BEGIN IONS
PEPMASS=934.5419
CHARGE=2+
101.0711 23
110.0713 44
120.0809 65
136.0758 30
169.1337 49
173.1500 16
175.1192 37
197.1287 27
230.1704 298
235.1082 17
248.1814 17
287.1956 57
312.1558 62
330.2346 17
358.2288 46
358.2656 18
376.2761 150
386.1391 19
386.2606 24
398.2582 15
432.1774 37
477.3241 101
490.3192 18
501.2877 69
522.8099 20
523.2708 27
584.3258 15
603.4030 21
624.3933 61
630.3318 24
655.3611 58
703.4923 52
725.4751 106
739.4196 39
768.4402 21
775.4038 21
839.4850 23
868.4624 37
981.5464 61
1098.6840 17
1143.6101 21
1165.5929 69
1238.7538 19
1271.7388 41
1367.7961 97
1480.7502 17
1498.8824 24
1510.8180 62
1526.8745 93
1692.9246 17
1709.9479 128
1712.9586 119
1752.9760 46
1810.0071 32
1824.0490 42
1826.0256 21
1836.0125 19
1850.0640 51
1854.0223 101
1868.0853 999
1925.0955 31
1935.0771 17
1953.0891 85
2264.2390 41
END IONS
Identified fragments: 376.2761 -> y1+ | 477.3241 -> y2+ | 703.4923 -> y4+ | 1238.7538 -> y9+ | 1367.7961 -> y10+ | 287.1956 -> b1+ | 386.2606 -> b2+ | 501.2877 -> b3+ | 630.3318 -> b4+ | 1165.5929 -> b9+ | 358.2656 -> a2+ | 1868.0853 -> parent+ | 230.1704 -> intact tag
Likeliest peptide: (tmt)-GVDEATIIDILTK(tmt) and a sodium ion in place of a proton (+21.982 Da), position not fixed by the fragments - good
Protein's organism: Homo sapiens; Neutral mass: 1867.069 Da

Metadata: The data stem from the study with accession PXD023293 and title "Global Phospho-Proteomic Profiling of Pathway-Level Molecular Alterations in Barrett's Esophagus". The sample originates from Homo sapiens. Experimental condition: material: esophageal biopsy; multiplexed: Barrett's esophagus, paired adjacent normal and non-Barrett's control biopsies. The protease used was trypsin. Instrument | Q Exactive HF-X. Fragment peaks have been charge-reduced to 1+ wherever their charge could be determined.